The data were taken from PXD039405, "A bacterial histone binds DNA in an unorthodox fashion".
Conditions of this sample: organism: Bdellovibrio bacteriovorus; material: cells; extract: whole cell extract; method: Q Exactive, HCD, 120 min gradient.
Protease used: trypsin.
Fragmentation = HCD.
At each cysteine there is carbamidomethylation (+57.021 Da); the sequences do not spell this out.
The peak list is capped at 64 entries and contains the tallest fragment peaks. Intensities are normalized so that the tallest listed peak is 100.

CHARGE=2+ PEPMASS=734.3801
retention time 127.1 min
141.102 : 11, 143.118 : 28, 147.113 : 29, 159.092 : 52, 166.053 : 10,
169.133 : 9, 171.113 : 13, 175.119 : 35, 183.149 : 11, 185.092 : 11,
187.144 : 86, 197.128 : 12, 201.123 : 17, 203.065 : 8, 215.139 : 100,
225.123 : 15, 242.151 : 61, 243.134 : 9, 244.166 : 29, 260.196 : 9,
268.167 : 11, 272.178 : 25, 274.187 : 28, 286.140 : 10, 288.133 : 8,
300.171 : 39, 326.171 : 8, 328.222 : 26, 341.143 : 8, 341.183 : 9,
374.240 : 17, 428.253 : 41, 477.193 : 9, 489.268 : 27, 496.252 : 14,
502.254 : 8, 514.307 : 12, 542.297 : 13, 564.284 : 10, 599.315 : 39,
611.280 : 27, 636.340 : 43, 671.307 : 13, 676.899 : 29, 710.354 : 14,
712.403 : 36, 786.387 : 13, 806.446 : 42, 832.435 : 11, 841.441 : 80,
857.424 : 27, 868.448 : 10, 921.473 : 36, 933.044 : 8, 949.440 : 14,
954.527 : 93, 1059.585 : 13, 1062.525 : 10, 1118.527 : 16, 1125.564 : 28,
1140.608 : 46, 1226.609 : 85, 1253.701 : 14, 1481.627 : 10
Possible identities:
#1 IQTGFDGIFDNLK [confident]
Modifications: none
Chemical formula: C67H102N16O21
Calculated monoisotopic mass: 1466.7405 Da
Precursor mass error: +3.5 ppm
Cleavages seen: 9 of 12
Organism: Bdellovibrio bacteriovorus
Cleavage: one end was not made by the enzyme
Peak identities: 147.113 = y1, 225.123 = b2-17, 242.151 = b2, 260.196 = y2, 286.140 = int(DGI), 326.171 = b3-17, 374.240 = y3, 489.268 = y4, 636.340 = y5, 806.446 = y7, 832.435 = b8, 921.473 = y8, 1125.564 = y10, 1226.609 = y11